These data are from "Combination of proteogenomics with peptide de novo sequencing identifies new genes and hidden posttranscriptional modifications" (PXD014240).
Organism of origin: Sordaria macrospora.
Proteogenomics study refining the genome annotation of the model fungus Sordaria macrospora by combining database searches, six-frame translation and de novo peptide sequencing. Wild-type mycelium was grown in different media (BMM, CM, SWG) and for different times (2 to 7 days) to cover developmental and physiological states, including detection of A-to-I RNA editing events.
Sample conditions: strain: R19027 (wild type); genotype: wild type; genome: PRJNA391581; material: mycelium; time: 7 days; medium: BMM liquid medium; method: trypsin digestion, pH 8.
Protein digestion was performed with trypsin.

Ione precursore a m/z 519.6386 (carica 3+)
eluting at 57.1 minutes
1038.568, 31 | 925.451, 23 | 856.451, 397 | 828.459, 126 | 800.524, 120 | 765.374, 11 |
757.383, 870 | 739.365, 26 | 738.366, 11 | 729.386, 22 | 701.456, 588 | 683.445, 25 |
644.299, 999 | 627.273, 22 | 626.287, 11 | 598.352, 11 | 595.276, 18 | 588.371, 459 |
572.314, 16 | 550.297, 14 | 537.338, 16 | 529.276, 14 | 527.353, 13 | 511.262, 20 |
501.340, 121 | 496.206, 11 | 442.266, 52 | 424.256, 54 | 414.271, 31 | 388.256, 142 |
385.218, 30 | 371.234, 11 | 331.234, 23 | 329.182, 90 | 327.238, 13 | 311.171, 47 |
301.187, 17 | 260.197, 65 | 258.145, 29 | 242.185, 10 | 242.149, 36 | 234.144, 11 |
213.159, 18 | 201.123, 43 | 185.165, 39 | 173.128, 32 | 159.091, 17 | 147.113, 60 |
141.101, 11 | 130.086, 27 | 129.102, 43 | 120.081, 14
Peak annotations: 147.113: y1+; 260.197: y2+; 331.234: y3+; 388.256: y4+; 501.340: y5+; 588.371: y6+; 701.456: y7+; 800.524: y8+; 385.218: b3+; 529.276: b5+; 644.299: b6+; 757.383: b7+; 856.451: b8+; 129.102: y1-H2O+; 130.086: y1-NH3+; 242.185: y2-H2O+; 683.445: y7-H2O+; 511.262: b5-H2O+; 626.287: b6-H2O+; 627.273: b6-NH3+; 729.386: a7+; 828.459: a8+; 173.128: int(LS-CO); 185.165: int(LV-CO); 201.123: int(LS); 213.159: int(LV); 242.149: int(IGA); 258.145: int(SIG); 329.182: int(SIGA)
Sequence: RVEGSDLVLSIGAIK (secure)
Mods: none | Molecular formula: C68H121N19O22 | Matched intensity: 90% | Backbone bonds with an ion: 11 of 14 | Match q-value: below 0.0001 | Precursor neutral mass: 1555.894 Da | Order not fixed by the main ion series: R1-E3, G4-S5